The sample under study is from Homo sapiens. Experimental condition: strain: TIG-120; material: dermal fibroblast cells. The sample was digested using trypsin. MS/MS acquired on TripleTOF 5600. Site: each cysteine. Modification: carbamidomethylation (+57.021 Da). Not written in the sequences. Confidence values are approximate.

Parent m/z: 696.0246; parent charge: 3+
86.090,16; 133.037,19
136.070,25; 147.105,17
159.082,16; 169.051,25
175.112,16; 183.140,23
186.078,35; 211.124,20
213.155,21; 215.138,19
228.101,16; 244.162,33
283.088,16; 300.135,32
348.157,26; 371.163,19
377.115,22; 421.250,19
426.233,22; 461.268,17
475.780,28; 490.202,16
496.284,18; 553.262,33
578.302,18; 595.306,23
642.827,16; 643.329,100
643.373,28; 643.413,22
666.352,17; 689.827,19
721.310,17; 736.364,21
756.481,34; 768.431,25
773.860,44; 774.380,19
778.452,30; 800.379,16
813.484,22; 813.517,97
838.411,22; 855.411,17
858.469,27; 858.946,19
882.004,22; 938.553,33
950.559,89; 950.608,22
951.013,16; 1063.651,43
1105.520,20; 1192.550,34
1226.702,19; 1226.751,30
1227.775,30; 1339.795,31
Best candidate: GQNACSEIYIHGLGLAINR
P(correct): 0.90
Mods: only the fixed ones
Error: +4.5 ppm
Cleavages seen: 10 of 18
Source protein: Ribonuclease P protein subunit p20 (POP7, O75817)
Species: Homo sapiens
Residues the ladder does not order: G1-Q2, S6-E7, L13-R19
Interpreted peaks: b3 300.135, b4 371.163, y9++ 475.780, y7 756.481, y14++ 778.452, y8 813.484, y15++ 858.469, y9 950.559, y17++ 951.013, y10 1063.651, y11 1226.702, y12 1339.795